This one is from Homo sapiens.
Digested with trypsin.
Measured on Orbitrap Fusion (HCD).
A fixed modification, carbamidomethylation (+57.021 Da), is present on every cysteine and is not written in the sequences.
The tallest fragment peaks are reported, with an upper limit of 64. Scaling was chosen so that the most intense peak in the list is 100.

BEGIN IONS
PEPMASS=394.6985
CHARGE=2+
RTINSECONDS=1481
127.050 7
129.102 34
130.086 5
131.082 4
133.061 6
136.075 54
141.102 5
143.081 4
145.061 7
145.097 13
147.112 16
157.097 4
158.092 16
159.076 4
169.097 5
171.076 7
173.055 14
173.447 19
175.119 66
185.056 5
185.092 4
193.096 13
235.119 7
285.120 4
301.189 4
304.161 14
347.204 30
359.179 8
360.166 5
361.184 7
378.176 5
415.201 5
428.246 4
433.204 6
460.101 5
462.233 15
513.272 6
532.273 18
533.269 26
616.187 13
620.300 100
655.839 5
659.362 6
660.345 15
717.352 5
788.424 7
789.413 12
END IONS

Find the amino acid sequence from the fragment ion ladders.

For the precursor at m/z 394.6985 in charge state 2+, the neutral mass is 787.382 Da.

y series, C-terminal residue first, counted from water plus a proton (19.018):
y1 175.119: +156.101 = R
y3 347.204: +172.085 = a gap (could be A + T, in either order)
y4 462.233: +115.029 = D
y5 533.269: +71.036 = A
y6 620.300: +87.031 = S
y7 717.352: +97.052 = P
Remaining mass between the last y ion and MH+: 71.04 = A

That gives APSAD{172.085}R; these steps do not settle the rest.

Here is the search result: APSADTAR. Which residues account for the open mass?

Gap 172.085 -> TA (172.085)
Calculated mass 787.382 Da; observed 787.382 Da.

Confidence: 99%
Assignments: 131.082 -> SA-CO internal | 141.102 -> a2 | 157.097 -> PS-CO internal | 158.092 -> y1-NH3 | 159.076 -> SA internal | 169.097 -> b2 | 175.119 -> y1 | 185.092 -> PS internal | 347.204 -> y3 | 359.179 -> y7++ | 462.233 -> y4 | 533.269 -> y5 | 620.300 -> y6 | 717.352 -> y7